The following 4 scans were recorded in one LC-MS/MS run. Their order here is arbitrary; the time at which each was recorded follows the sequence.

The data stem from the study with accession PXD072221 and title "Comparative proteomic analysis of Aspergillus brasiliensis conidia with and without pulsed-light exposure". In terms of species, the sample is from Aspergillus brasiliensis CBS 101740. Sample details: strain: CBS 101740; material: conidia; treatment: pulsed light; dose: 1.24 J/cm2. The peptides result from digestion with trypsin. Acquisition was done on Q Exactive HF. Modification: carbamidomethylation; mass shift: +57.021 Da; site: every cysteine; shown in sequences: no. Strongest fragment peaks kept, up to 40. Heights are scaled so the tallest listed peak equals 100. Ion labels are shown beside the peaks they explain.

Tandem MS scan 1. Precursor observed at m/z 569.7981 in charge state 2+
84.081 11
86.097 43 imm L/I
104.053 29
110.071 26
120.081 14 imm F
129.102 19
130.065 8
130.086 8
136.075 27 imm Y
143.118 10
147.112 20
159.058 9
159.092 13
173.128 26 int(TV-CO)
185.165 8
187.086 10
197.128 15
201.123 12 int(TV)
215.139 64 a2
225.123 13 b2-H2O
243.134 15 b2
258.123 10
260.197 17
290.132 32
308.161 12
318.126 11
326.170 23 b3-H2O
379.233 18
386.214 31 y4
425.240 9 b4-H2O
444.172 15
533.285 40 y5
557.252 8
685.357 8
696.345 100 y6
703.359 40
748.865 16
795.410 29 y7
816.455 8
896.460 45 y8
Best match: ELTVYFGGPR
Conf.: 0.99
Eluted at 53.6 min

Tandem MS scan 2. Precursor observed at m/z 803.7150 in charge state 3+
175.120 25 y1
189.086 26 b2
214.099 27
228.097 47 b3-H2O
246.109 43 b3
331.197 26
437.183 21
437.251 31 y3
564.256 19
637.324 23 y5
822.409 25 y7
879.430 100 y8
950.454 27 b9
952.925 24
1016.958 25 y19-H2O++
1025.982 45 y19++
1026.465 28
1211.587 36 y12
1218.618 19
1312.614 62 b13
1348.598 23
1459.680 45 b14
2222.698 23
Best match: TSGIFGYSHFTGGFAGGQAEYVR
Conf.: 0.99
Eluted at 61.5 min

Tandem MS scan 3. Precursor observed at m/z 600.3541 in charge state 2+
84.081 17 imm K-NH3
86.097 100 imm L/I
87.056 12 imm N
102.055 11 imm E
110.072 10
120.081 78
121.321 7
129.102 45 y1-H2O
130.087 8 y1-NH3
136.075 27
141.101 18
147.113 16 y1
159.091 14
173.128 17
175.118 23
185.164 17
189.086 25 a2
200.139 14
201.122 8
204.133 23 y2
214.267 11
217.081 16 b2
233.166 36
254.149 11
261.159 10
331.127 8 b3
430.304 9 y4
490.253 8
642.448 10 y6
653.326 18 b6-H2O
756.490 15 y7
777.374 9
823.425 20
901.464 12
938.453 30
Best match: SENINLVLLGK
Conf.: 0.99
Eluted at 60.7 min

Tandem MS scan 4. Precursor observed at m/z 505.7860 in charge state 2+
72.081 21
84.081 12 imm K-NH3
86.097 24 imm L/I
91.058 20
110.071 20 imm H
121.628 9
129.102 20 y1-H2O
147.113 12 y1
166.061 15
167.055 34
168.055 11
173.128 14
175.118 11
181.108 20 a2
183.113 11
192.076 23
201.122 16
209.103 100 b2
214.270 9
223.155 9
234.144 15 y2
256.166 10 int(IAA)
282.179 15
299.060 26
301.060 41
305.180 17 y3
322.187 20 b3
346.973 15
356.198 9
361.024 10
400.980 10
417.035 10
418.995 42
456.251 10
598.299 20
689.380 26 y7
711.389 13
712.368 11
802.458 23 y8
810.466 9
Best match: AHIAAIEASK
Conf.: 0.99
Eluted at 11.7 min